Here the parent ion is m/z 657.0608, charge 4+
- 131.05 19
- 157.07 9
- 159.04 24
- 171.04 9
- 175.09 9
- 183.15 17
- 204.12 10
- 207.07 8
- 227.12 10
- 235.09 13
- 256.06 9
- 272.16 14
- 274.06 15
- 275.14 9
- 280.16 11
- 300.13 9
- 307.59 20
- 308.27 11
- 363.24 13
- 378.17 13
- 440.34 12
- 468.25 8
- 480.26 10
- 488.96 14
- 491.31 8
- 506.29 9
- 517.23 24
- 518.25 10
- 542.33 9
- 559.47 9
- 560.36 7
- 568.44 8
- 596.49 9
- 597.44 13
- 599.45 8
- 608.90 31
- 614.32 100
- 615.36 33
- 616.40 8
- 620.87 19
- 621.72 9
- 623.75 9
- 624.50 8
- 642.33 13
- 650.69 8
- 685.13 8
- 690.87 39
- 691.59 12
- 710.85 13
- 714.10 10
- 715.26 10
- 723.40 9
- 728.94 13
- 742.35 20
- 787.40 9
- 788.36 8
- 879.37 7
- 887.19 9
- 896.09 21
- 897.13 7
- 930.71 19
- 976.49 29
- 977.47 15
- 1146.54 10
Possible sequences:
  SALGEPIS[+79.9663]PTGDHHGLPHQPPASSR (prob. 90%)
  SALGEPISPT[+79.9663]GDHHGLPHQPPASSR (prob. 10%)
Mods: phosphorylation on S8 | Elemental formula: C109H170N35O39P | Explained intensity: 46% | Protein match: von Willebrand factor A domain-containing protein 5B2 (Vwa5b2, Q3UR50) | Residues: 1010-1034 | Species: Mus musculus | Order not fixed by the main ion series: S1-A2, G4-S8, P9-D12, G15-L16, P21-S24
Fragment assignments for the leading candidate:
131.05,a_2
157.07,y_1-H2O
159.04,b_2
175.09,y_1
272.16,b_3
488.96,y_9++
517.23,y_5
518.25,y_5 M+1
614.32,y_6
615.36,y_6 M+1
642.33,y_12++
690.87,y_19+++ or y_20-H3PO4+++
710.85,y_13++
742.35,y_7
879.37,y_8
896.09,y_17++
976.49,y_9
977.47,y_9 M+1
1146.54,y_11

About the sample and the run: The sample material stems from Mus musculus. Acquired on Orbitrap Fusion Lumos. MS2 resolution: low (0.5 m/z tolerance).